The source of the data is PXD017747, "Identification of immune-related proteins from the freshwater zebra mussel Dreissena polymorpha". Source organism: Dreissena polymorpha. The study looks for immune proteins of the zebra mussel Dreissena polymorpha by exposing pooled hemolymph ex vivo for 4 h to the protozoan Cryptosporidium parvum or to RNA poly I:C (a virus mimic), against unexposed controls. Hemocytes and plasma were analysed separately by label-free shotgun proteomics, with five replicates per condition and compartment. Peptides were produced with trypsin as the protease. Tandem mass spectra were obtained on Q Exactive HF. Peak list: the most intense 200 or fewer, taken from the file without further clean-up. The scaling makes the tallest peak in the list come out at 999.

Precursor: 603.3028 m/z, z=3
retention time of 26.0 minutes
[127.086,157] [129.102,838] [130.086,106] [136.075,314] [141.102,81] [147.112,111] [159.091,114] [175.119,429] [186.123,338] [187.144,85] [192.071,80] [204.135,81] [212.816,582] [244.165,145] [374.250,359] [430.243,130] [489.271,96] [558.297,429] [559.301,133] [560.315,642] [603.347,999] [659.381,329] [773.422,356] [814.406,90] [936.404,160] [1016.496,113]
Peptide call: GKEFDSGTNVNVADAKR
Confidence in the match: 0.99
Theoretical neutral mass: 1806.8860 Da | Matched intensity: 36% | Cleavages seen: 7 of 16 | Measured neutral mass: 1806.887 Da | Residues whose order the peaks leave open: G1-K2, E3-N9, A13-D14, A15-K16
Peak annotations: y1 175.119, b2 186.123, y3 374.250, y5 560.315, y6 659.381, y7 773.422, b9 936.404